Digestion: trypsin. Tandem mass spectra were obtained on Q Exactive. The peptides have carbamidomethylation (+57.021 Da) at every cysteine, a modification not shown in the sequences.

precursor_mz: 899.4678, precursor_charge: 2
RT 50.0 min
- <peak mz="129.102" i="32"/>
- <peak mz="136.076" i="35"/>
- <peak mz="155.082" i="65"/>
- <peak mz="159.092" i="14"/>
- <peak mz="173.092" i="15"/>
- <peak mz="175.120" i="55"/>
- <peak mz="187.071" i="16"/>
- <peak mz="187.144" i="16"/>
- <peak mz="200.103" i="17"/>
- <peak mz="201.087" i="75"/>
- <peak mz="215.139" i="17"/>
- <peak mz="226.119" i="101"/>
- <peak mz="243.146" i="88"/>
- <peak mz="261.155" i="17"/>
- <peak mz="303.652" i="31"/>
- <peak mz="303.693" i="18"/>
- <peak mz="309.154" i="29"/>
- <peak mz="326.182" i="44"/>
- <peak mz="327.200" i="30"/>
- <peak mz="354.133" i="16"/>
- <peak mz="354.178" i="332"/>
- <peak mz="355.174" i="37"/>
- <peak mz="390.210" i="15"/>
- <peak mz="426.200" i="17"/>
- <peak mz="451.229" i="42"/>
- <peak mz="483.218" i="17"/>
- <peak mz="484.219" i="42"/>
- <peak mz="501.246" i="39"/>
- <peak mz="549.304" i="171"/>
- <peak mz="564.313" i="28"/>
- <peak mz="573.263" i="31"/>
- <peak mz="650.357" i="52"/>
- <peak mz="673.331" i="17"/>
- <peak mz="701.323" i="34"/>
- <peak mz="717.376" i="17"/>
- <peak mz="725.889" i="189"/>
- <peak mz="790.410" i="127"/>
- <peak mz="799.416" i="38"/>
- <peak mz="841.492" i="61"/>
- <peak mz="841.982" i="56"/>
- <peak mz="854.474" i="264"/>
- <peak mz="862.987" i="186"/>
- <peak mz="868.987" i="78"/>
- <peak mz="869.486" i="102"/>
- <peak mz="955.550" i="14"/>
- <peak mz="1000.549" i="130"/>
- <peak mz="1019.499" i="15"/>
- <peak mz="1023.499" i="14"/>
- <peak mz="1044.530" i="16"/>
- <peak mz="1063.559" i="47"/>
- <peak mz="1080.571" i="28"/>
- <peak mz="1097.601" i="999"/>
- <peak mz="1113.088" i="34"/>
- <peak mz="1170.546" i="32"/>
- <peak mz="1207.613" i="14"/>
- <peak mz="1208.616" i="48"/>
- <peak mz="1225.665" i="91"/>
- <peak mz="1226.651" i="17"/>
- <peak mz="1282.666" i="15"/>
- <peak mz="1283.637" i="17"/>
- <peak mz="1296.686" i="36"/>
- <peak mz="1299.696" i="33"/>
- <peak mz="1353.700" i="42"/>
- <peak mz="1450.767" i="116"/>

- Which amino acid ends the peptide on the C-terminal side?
  Arginine, R.

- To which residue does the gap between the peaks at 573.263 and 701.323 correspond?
  The two peaks differ by 128.060; this matches glutamine (Q), residue mass 128.059.

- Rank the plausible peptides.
  EAFPGAQPPLPELFER
How sure: 99%

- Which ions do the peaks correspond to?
  y1	175.12
y3	451.23
y4	564.31
y6	790.41
y8	1000.55
y9	1097.60
y9(2+)	549.30
y10	1225.67
y11	1296.69
y12	1353.70
y13	1450.77
y13(2+)	725.89
y14(2+)	799.42
b2	201.09
b6	573.26
b7	701.32
y9-NH3	1080.57
y10-NH3	1208.62
y13-NH3(2+)	717.38
b5-H2O	484.22
a2	173.09
a7	673.33
internal-PG	155.08
internal-AQ	200.10
internal-QP	226.12
internal-PGAQ	354.18